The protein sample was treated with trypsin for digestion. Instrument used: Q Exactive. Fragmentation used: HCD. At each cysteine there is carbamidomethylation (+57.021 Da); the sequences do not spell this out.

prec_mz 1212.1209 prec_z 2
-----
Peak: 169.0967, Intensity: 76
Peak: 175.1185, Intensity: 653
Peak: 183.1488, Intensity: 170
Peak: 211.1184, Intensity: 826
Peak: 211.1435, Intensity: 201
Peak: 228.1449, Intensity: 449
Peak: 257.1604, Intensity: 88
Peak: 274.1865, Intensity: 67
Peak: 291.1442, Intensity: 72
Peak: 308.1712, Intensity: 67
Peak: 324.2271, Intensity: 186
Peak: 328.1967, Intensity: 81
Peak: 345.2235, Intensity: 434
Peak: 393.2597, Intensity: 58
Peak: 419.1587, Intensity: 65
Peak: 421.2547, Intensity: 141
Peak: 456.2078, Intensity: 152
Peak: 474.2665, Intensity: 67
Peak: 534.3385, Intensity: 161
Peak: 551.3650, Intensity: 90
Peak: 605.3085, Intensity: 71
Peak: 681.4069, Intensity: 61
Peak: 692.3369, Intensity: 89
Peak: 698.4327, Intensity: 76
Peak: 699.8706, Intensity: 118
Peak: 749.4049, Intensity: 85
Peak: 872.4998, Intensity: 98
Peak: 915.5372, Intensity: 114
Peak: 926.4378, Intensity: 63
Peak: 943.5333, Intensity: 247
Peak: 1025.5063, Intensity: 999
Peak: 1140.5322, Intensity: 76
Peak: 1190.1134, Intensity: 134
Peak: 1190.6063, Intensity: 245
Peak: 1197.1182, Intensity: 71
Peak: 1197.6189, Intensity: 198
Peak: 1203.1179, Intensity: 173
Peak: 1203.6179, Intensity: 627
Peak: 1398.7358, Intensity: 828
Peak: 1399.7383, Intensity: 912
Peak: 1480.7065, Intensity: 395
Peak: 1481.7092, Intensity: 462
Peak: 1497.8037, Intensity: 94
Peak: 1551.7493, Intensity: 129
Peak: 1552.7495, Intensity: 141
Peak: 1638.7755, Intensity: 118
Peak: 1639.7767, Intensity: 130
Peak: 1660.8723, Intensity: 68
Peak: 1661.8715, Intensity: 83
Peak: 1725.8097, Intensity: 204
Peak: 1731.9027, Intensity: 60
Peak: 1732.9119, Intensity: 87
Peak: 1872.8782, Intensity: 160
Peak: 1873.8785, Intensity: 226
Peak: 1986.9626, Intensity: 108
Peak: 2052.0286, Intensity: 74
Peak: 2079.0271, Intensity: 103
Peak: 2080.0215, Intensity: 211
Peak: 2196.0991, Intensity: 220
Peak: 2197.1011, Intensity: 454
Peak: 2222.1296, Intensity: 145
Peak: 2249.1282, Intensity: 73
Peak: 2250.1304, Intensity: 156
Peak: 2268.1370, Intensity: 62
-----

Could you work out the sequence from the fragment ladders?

Precursor record: m/z 1212.1209 | charge 2+ | neutral mass 2422.227 Da.

Reading from the C-terminal end, the y series starts at water plus a proton (19.018):
y1 175.1185: +156.1007 = R
y2 274.1865: +99.0680 = V
y3 345.2235: +71.0370 = A
y4 474.2665: +129.0430 = E
y5 605.3085: +131.0420 = M
y6 692.3369: +87.0284 = S
y8 926.4378: +234.1009 = maybe A + Y, or F + S, or H + P; order not shown
y9 1025.5063: +99.0685 = V
y10 1140.5322: +115.0259 = D
y ion 1480.7065: +340.1743 = a gap, left open
y ion 1551.7493: +71.0428 = A
y ion 1638.7755: +87.0262 = S
y ion 1725.8097: +87.0342 = S
y ion 1872.8782: +147.0685 = F
y ion 2196.0991: +323.2209 = a gap, left open
Last y ion to whole peptide (MH+): 227.14 = maybe A + R, or L/I + N, or Q + V; order not shown

Stepping through the b ions from the N-terminus, beginning from a proton (1.007):
b2 228.1449: +227.1376 = maybe A + R, or L/I + N, or Q + V; order not shown
b ion 551.3650: +323.2201 = a gap, left open
b ion 698.4327: +147.0677 = F
b ion 872.4998: +174.0671 = a mass that would fit S + S
b ion 943.5333: +71.0335 = A
b ion 1398.7358: +455.2025 = a gap, left open
b ion 1497.8037: +99.0679 = V
b ion 1660.8723: +163.0686 = Y
b ion 1731.9027: +71.0304 = A
b ion 2079.0271: +347.1244 = a gap, left open
b ion 2249.1282: +170.1011 = maybe A + V, or G + L/I; order not shown
Delta mass, final b ion to full peptide (MH+ minus water): 156.10 = R

Sequence with mass gaps: {227.1376}{323.2201}FSSA{340.1743}DVYASMEAVR.

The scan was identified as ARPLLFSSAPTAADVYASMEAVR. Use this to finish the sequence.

227.1376 = AR (calculated 227.138)
323.2201 = PLL (calculated 323.221)
340.1743 = PTAA (calculated 340.175)
The whole peptide comes to 2422.231 Da, against 2422.227 measured.

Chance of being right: 0.99
Interpreted peaks: y9 = 1025.5063; b14 isotope = 1399.7383; b14 = 1398.7358; b2-NH3 = 211.1184; y1 = 175.1185; prec-NH3++ = 1203.6179; y14 isotope = 1481.7092; y21 isotope = 2197.1011; b2 = 228.1449; y3 = 345.2235; y14 = 1480.7065; b9 = 943.5333; y18 isotope = 1873.8785; y21 = 2196.0991; b20 isotope = 2080.0215; y17 = 1725.8097; internal-PL = 211.1435; internal-PLL = 324.2271; prec-H2O++ = 1203.1179; internal-PL-CO = 183.1488; b5-NH3 = 534.3385; y18 = 1872.8782; b22 isotope = 2250.1304; internal-PTAAD = 456.2078; b4-NH3 = 421.2547; y15 isotope = 1552.7495; y16 isotope = 1639.7767; y15 = 1551.7493; y16 = 1638.7755; b14++ = 699.8706; a9 = 915.5372; b20 = 2079.0271; b8 = 872.4998; b15 = 1497.8037; b5 = 551.3650; y6 = 692.3369; y2-NH3 = 257.1604; b17 isotope = 1732.9119; b15++ = 749.4049; b16 isotope = 1661.8715; y3-NH3 = 328.1967; b6 = 698.4327; internal-AP = 169.0967; y10 = 1140.5322; b22 = 2249.1282; y5 = 605.3085; b16 = 1660.8723; b3-NH3 = 308.1712; y2 = 274.1865; y4 = 474.2665; internal-ASME = 419.1587; y8 = 926.4378; b6-NH3 = 681.4069; b17 = 1731.9027